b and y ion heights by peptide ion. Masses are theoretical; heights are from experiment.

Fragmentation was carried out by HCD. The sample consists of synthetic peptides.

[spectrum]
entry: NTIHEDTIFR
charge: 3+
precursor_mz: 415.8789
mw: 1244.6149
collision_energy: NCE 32
917.448 ... 10 "y7"
811.358 ... 1 "b7"
780.389 ... 35 "y6"
710.310 ... 1 "b6"
651.346 ... 20 "y5"
566.293 ... 1 "y9++"
536.319 ... 24 "y4"
515.769 ... 3 "y8++"
459.227 ... 47 "y7++"
435.271 ... 29 "y3"
322.187 ... 100 "y2"
218.139 ... 2 "y3++"
216.098 ... 3 "b2"
175.119 ... 25 "y1"
161.597 ... 1 "y2++"

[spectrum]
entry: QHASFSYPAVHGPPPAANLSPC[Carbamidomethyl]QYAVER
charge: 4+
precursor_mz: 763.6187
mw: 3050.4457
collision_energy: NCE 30
1109.504 ... 20 "y9"
1022.472 ... 100 "y8"
1015.498 ... 3 "b20++"
925.420 ... 12 "y7"
915.440 ... 19 "b18++"
858.418 ... 14 "b17++"
822.900 ... 16 "b16++"
821.358 ... 5 "b7"
765.389 ... 10 "y6"
738.855 ... 5 "b14++"
690.328 ... 1 "b13++"
658.294 ... 2 "b6"
641.802 ... 7 "b12++"
637.330 ... 12 "y5"
555.256 ... 12 "y9++"
511.740 ... 43 "y8++"
474.267 ... 5 "y4"
460.555 ... 2 "b13+++"
403.230 ... 2 "y3"
337.162 ... 3 "b3"
304.162 ... 2 "y2"
266.125 ... 8 "b2"
175.119 ... 6 "y1"

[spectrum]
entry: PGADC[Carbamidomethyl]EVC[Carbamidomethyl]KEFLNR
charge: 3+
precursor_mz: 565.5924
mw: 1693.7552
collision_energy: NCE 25
1017.413 ... 2 "b9"
966.483 ... 11 "y7"
889.318 ... 10 "b8"
806.452 ... 11 "y6"
799.359 ... 100 "y13++"
770.848 ... 26 "y12++"
735.329 ... 13 "y11++"
729.287 ... 18 "b7"
678.357 ... 39 "y5"
677.816 ... 34 "y10++"
647.266 ... 3 "b11++"
630.219 ... 13 "b6"
573.731 ... 13 "b10++"
549.314 ... 20 "y4"
533.279 ... 15 "y8++"
501.176 ... 3 "b5"
483.745 ... 12 "y7++"
403.730 ... 7 "y6++"
402.246 ... 4 "y3"
341.146 ... 19 "b4"
289.162 ... 6 "y2"
226.119 ... 4 "b3"
175.119 ... 2 "y1"
155.081 ... 12 "b2"

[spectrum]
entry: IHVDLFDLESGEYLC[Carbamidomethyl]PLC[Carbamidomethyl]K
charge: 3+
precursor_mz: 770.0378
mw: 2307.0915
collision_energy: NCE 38
1355.648 ... 7 "b12"
1226.554 ... 9 "y10"
1169.584 ... 4 "b10"
1139.522 ... 6 "y9"
1082.552 ... 11 "b9"
840.425 ... 68 "b7"
790.395 ... 22 "y6"
725.398 ... 17 "b6"
678.302 ... 14 "y11++"
677.311 ... 49 "y5"
578.330 ... 32 "b5"
517.280 ... 100 "y4"
465.246 ... 30 "b4"
420.716 ... 4 "b7++"
420.228 ... 13 "y3"
350.219 ... 24 "b3"
339.159 ... 2 "y5++"
307.143 ... 61 "y2"
251.150 ... 40 "b2"
233.126 ... 1 "b4++"
147.113 ... 10 "y1"